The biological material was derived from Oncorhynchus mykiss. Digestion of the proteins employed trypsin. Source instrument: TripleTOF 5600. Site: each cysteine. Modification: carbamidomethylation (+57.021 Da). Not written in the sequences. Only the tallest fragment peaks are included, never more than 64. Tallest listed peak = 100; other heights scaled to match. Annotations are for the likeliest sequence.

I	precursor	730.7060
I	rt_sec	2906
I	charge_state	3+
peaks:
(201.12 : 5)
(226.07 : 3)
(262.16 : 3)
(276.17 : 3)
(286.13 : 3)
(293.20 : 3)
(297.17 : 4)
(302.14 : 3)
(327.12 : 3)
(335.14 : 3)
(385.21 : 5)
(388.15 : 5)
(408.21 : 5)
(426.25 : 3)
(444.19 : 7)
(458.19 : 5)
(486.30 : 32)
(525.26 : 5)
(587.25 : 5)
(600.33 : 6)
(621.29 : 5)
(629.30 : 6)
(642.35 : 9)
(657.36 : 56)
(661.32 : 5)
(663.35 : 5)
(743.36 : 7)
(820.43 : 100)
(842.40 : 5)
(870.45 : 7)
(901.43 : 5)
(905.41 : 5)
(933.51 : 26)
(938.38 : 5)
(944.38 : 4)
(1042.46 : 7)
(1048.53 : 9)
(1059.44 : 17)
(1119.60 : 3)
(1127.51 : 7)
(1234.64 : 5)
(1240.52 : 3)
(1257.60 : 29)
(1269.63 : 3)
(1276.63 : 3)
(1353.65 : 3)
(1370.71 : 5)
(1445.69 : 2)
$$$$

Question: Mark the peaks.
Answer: y_2 at 276.17 | b_4 at 385.21 | internal-DTGN at 388.15 | y_4 at 486.30 | y_5 at 600.33 | b_12++ at 629.30 | b_6 at 642.35 | y_6 at 657.36 | y_7 at 820.43 | b_8 at 870.45 | b_17++ at 901.43 | y_8 at 933.51 | y_9 at 1048.53 | b_12 at 1257.60 | b_13-NH3 at 1353.65

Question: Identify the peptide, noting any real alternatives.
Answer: VVGEKEIDTGNDIYGNPITR, probability 0.99